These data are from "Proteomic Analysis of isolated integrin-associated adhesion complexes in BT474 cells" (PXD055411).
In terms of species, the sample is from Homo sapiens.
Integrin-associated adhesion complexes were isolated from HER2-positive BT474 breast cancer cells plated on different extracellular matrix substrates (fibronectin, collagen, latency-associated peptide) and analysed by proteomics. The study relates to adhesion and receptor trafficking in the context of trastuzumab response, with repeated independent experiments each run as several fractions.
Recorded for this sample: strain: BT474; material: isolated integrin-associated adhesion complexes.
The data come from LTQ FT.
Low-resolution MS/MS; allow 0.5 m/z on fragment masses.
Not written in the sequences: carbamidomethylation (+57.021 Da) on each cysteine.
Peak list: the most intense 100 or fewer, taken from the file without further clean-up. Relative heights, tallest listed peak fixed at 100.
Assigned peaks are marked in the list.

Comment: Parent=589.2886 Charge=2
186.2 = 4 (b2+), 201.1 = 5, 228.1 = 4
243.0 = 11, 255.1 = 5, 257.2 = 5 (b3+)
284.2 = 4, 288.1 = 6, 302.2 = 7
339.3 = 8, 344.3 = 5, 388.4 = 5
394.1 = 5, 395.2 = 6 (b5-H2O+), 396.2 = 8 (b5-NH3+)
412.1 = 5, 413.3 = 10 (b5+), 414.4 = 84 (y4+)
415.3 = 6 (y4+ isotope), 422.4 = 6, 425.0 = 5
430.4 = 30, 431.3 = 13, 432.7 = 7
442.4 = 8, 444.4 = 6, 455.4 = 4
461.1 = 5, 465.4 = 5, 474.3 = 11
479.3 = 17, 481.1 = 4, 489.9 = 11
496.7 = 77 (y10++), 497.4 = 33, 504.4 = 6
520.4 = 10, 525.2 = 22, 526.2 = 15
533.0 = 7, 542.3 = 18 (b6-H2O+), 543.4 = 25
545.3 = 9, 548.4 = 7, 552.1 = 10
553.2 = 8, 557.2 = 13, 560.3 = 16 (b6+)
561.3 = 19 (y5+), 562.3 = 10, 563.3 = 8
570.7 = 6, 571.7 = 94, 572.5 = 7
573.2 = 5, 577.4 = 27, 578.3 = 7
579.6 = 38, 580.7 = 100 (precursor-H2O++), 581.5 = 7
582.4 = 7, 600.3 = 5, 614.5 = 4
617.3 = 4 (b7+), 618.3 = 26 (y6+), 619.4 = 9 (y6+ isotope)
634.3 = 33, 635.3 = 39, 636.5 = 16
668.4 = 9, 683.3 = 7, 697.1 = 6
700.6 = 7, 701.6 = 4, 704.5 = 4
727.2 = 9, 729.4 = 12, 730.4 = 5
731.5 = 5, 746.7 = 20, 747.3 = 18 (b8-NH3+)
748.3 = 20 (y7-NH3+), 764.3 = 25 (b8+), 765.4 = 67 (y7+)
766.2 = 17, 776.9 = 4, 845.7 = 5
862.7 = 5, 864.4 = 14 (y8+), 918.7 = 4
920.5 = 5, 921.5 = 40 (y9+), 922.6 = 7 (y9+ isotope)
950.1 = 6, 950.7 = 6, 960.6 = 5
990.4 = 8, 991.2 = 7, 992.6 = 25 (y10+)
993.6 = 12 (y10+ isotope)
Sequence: GQAGVM[Oxidation]GFPGPK[Oxidation] (confident, 99%)
Mass error: +2.5 ppm
Explained intensity: 42%
Bond coverage: 7 of 11
Taxon: Homo sapiens
Observed mass: 1176.563 Da
Stretches of unproven order: G1-Q2, P9-K12